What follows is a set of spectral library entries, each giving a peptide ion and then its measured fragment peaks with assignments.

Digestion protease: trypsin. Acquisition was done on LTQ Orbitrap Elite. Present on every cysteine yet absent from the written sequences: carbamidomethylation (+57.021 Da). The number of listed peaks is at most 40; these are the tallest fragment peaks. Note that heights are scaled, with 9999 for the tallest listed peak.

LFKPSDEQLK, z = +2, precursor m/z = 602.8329
101.071 [122] (Imm-Q),
101.107 [160] (Imm-K),
120.081 [1810] (Imm-F),
129.102 [9999] (y1-H2O),
130.087 [333] (y1-NH3),
147.113 [731] (y1),
233.165 [2463] (a2),
258.110 [114] (EQ internal),
259.145 [112],
260.197 [385] (y2),
261.160 [487] (b2),
276.171 [1971] (FK internal),
300.120 [303] (PSD internal),
371.226 [134] (y3-NH3),
373.136 [133] (DEQ internal),
388.256 [318] (y3),
408.709 [546] (y7^2+),
429.163 [523] (PSDE internal),
446.188 [282],
460.167 [115] (SDEQ internal),
464.245 [319] (y8-NH3^2+),
472.756 [1362] (y8^2+),
517.299 [428] (y4),
529.220 [147],
539.211 [130],
540.197 [127],
546.287 [226] (y9^2+),
557.219 [1199] (PSDEQ internal),
632.326 [280] (y5),
642.308 [289],
670.305 [881] (PSDEQL internal),
685.317 [265],
719.357 [814] (y6),
798.400 [610] (y7-H2O),
799.392 [374] (b7-H2O),
816.410 [9198] (y7),
926.494 [139] (y8-H2O),
927.481 [111] (y8-NH3),
944.505 [1599] (y8),
1091.573 [258] (y9)
Match probability: 99%